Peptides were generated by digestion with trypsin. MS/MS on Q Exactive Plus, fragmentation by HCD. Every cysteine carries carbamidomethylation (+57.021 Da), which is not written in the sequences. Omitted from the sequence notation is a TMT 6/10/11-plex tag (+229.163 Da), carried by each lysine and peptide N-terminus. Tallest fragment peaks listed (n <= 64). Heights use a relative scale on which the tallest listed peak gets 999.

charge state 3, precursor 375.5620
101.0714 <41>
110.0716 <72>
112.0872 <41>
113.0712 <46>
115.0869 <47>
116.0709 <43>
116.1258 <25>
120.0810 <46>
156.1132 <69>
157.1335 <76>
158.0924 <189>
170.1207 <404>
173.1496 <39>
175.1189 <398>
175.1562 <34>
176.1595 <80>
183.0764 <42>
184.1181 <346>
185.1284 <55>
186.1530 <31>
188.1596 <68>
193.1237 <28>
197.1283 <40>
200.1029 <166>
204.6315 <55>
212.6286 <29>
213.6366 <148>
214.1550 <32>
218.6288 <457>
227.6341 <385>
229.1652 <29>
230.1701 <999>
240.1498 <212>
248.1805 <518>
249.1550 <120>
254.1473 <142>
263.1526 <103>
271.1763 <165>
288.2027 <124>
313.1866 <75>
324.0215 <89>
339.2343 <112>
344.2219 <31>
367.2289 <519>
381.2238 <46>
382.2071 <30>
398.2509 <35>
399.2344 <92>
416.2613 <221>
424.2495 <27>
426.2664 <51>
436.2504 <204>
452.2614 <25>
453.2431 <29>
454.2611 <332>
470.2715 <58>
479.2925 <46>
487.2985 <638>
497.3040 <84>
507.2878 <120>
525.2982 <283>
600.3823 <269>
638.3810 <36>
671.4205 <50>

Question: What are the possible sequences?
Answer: HSALAQLR (very strong)

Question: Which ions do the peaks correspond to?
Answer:
| m/z | ion |
|---|---|
| 101.0714 | Imm-Q |
| 110.0716 | Imm-H |
| 112.0872 | Imm-R-NH3 |
| 157.1335 | int. AL-CO |
| 158.0924 | y1-NH3 |
| 175.1189 | y1 |
| 184.1181 | b1++ |
| 185.1284 | int. AL |
| 200.1029 | int. AQ |
| 218.6288 | b2-H2O++ |
| 227.6341 | b2++ |
| 230.1701 | intact tag |
| 254.1473 | b3-H2O++ |
| 263.1526 | b3++ |
| 271.1763 | y2-NH3 |
| 288.2027 | y2 |
| 313.1866 | int. LAQ |
| 339.2343 | a1 |
| 367.2289 | b1 |
| 398.2509 | y3-H2O |
| 399.2344 | y3-NH3 |
| 416.2613 | y3 |
| 426.2664 | a2 |
| 436.2504 | b2-H2O |
| 454.2611 | b2 |
| 470.2715 | y4-NH3 |
| 487.2985 | y4 |
| 497.3040 | a3 |
| 507.2878 | b3-H2O |
| 525.2982 | b3 |
| 600.3823 | y5 |
| 638.3810 | b4 |
| 671.4205 | y6 |

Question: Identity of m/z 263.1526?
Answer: m/z 263.1526 is b3++: the first 3 residues (HSA), charge 2+.

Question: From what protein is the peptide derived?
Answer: 2-amino-3-ketobutyrate coenzyme A ligase, mitochondrial (Gcat, O88986), residues 18 to 25.